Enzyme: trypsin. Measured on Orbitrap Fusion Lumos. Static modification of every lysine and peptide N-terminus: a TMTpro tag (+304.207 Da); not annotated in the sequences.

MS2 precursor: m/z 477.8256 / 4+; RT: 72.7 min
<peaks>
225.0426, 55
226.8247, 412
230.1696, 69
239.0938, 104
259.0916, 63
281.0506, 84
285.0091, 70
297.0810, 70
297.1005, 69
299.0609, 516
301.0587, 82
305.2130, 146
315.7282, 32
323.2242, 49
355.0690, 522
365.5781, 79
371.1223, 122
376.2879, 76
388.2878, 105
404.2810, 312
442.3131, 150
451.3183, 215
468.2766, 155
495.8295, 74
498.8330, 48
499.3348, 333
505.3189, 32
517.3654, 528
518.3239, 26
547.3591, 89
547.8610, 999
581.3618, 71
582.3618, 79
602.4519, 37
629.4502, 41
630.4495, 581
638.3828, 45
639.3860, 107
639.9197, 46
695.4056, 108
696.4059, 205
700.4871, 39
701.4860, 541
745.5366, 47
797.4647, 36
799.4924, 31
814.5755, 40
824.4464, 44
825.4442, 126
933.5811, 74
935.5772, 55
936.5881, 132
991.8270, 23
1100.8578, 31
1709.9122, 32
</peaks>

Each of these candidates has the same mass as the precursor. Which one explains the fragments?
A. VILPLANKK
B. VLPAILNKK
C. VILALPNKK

VILALPNKK (C). Matches (b and y ions) = 7 for A, 5 for B and 11 for C.

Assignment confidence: 0.99
Marked peaks: whole tag = 305.2130; y4+++ = 365.5781; a1 = 376.2879; b1 = 404.2810; y2++ = 442.3131; y1 = 451.3183; y3++ = 499.3348; b2 = 517.3654; y4++ = 547.8610; a3 = 602.4519; b3 = 630.4495; y6++ = 639.9197; b4 = 701.4860; b5 = 814.5755